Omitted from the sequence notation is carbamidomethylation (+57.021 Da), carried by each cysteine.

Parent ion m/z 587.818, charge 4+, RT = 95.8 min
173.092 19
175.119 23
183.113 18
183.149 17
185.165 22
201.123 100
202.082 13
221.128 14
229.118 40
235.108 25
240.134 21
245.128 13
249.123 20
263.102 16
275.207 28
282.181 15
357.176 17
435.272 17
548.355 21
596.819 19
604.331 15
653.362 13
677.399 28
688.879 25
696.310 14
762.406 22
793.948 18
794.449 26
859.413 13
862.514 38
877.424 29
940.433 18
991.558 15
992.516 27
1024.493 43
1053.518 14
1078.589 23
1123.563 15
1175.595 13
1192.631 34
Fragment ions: y1 +R = 175.119, y3 +FL = 435.272, y4 +I = 548.355, y5 +E = 677.399, y7 +GK = 862.514, y8 +E = 991.558, y9 +S = 1078.589, y10 +N = 1192.631, y10^2 = 596.819, y11^2 +I = 653.362, y12^2 +A = 688.879, y14^2 +PI = 793.948, b2 +ID = 229.118, b7 = 859.413, y10-NH3 = 1175.595, a2 = 201.123, NS internal = 202.082, DF-CO internal = 235.108, DF internal = 263.102, PIA internal = 282.181, y14^2 iso1 = 794.449
Putative IDs:
- IDFEKEPIAINSEGKEIFLR (almost certain)
Elemental formula: C107H170N26O33 | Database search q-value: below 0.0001 | Observed mass: 2347.243 Da

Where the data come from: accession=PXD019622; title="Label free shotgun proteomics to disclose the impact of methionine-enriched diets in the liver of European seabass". Sample source (organism): Dicentrarchus labrax. Sample conditions: material: liver; time: 85 days of feeding. Proteolytic enzyme: trypsin. Data acquired on Q Exactive.